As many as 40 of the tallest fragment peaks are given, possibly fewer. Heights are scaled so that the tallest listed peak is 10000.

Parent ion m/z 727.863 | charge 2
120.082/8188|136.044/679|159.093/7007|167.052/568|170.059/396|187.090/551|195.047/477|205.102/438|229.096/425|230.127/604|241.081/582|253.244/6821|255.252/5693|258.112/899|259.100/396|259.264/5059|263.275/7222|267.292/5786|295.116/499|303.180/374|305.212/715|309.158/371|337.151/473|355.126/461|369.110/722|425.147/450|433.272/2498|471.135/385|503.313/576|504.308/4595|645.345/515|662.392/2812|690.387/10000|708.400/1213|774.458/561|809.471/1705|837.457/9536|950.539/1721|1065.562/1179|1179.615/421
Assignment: [TMTpro]-QAWFIDNQE
Est. probability: 0.99
Chemical formula: C60[13C]7H96N14[15N]2O20
Theoretical neutral mass: 1453.7162 Da
Explained intensity: 52%
Bonds covered: 7 of 8
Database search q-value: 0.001
Observed mass: 1453.711 Da
Cleavage: one end was not made by the enzyme
Labelled peaks: immonium F (120.082) | immonium W (159.093) | tag ion (305.212) | b1 (433.272) | b2 (504.308) | a3 (662.392) | b3 (690.387) | b4 (837.457) | b5 (950.539) | b6 (1065.562) | b7 (1179.615)

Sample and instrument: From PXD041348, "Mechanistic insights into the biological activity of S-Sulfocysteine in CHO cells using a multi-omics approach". Taxonomy: Cricetulus griseus. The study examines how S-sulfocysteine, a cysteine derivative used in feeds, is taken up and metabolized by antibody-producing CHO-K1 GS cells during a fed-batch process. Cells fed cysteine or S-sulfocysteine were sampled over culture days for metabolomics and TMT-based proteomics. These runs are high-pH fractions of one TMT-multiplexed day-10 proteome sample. Sample details: run type: fraction series; strain: CHO-K1 GS; material: cells; extract: tryptic peptides, high pH reversed-phase fraction; fraction: fraction 2. The protease used was trypsin. The measurements were made on timsTOF Pro.